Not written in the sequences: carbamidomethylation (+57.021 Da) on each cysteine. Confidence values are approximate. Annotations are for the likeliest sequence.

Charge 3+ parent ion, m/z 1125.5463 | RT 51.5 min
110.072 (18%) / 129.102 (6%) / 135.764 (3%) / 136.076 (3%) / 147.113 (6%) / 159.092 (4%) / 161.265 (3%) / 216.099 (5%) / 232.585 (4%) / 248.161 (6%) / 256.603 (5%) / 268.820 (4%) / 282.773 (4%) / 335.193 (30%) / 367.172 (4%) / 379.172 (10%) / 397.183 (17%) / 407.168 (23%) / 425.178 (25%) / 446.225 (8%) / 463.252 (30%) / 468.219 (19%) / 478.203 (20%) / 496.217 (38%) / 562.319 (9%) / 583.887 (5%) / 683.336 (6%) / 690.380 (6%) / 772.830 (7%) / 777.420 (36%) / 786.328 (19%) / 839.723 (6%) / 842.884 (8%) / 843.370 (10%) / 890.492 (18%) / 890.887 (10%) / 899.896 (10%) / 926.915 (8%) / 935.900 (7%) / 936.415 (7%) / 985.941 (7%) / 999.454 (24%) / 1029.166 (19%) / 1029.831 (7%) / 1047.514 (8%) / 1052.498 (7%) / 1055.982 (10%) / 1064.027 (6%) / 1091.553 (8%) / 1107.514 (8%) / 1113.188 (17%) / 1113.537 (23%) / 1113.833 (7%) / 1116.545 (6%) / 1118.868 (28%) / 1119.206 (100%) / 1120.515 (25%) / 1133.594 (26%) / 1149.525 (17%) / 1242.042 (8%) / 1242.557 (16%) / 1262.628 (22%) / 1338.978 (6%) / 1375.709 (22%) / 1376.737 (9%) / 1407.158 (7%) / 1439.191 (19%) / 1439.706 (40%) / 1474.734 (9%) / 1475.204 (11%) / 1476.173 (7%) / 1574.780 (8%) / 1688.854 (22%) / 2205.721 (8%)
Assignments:
147.113 → y1
248.161 → y2
335.193 → y3
463.252 → y4
562.319 → y5
690.380 → y6
777.420 → y7
890.492 → y8
1133.594 → y10
1262.628 → y11
1375.709 → y12
1688.854 → y15
936.415 → b18^2
1407.158 → b26^2
129.102 → y1-H2O
159.092 → y3-H2O^2
446.225 → y4-NH3
216.099 → a2
367.172 → internal ASHA
110.072 → imm(H)
136.076 → imm(Y)
Interpretation: [Carbamyl]-EASHAGSWYTASGPQLNAQLEGWLSQVQSTK
Confidence: good
PTMs: carbamylation on the N-terminus; Monoisotopic mass: 3373.5963 Da; Backbone bonds with an ion: 13 of 30; Observed mass: 3373.617 Da; Residues whose order the peaks leave open: E1-L16, N17-A18, G22-W23

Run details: Derived from Homo sapiens. Enzyme: trypsin. Fragmentation: HCD.